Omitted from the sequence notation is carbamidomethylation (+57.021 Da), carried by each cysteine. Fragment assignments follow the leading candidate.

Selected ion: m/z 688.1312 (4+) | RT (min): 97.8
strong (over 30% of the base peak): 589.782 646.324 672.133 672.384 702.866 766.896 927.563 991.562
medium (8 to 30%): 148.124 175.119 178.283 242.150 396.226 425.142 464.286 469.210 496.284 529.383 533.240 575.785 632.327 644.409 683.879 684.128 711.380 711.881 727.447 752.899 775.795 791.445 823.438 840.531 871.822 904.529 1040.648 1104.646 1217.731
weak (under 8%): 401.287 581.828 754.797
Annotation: y1 (175.119), y3 (401.287), y4 (529.383), y5 (644.409), y6 (791.445), y6++ (396.226), y7 (904.529), y8 (991.562), y8++ (496.284), y9 (1104.646), y10 (1217.731), y19+++ (775.795), b4 (425.142), b8++ (469.210), b9++ (533.240), b10++ (589.782), b11++ (646.324), b12++ (702.866), b13++ (766.896), b14++ (823.438), y6-CH4SO (727.447), y7-CH4SO (840.531), y8-CH4SO (927.563), y8-CH4SO++ (464.286), y9-CH4SO (1040.648), precursor-CH4SO++++ (672.133), precursor-NH3++++ (683.879), int QL (242.150), precursor-CH4SO++++ 13C (672.384), precursor-NH3++++ 13C (684.128)
Possible identities:
#1 HGDDLRQDQLILQIISLM[Oxidation]DKLLR, 0.99
Modified residues: oxidation on M18
Formula: C119H205N35O37S
Monoisotopic mass: 2748.4956 Da
Cleavages seen: 15 of 22
Taxon: Homo sapiens
Precursor neutral mass: 2748.496 Da

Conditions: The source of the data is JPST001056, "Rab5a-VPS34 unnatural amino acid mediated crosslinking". Taxon: Homo sapiens. Sample conditions: material: SDS-PAGE gel band of crosslinked product (~126 kDa); treatment: crosslinking with Rab5a(Q79L)-GTP carrying BrCO6K at position 84; crosslinking partner: VPS34 complex II. Cleavage enzyme: trypsin. What were the spectra measured on? Orbitrap Fusion Lumos.